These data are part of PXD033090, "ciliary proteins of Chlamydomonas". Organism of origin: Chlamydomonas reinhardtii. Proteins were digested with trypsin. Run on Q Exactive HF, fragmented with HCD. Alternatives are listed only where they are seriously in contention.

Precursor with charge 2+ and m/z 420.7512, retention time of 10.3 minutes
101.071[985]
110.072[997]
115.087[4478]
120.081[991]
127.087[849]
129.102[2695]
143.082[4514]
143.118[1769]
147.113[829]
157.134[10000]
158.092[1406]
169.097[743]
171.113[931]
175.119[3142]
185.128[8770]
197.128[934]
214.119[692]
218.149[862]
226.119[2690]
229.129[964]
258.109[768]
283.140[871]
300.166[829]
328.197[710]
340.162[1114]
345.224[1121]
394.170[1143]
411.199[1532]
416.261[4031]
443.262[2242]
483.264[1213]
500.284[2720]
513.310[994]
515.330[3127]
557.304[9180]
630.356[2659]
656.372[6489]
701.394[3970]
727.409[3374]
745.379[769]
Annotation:
147.113,y(1) +K
218.149,y(2) +A
443.262,y(4) +PQ
500.284,y(5) +G
557.304,y(6) +G
656.372,y(7) +V
727.409,y(8) +A
185.128,b(2) +LA
129.102,y(1)-H2O
328.197,y(3)-H2O
157.134,a(2)
143.118,int. AV-CO
171.113,int. AV
214.119,int. VGG
226.119,int. PQ
283.140,int. GPQ
340.162,int. GGPQ
101.071,imm Q
Assignment: LAVGGPQAK
Assignment confidence: secure, 99%
Mods: none; Molecular formula: C37H65N11O11; Backbone bonds with an ion: 7 of 8; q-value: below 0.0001; Protein: cGMP-dependent protein kinase (CPKG1, Q695H0); Protein positions: 108-116; Residues whose order the peaks leave open: P6-Q7